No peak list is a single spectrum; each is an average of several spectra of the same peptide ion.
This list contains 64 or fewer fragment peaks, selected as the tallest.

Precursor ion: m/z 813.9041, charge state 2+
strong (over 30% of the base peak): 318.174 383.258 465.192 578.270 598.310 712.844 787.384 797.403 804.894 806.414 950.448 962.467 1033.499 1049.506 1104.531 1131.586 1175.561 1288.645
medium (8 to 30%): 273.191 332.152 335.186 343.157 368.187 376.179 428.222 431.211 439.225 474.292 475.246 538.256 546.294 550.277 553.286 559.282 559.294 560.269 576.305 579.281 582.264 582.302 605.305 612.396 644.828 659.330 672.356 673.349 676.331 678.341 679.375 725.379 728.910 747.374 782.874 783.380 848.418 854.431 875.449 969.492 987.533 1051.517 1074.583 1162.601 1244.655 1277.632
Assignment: TTFDIVYDISHSTK
Probability: 99%
Modifications: none
Molecular formula: C73H111N17O25
Matched intensity: 38%
Bond coverage: 9 of 13
Order not fixed by the main ion series: S10-H11, S12-K14
Fragment matches:
332.152 → b3-H2O
335.186 → y3
376.179 → int(FDI)
465.192 → b4
475.246 → int(FDIV)
550.277 → a5
559.282 → y5
560.269 → b5-H2O
578.270 → b5
579.281 → b5 13C
659.330 → b6-H2O
672.356 → y6
712.844 → y12++
787.384 → y7
804.894 → p-H2O++
950.448 → y8
1049.506 → y9
1162.601 → y10
1277.632 → y11

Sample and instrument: The sample is from Zea mays. MS2 fragmentation method: CID.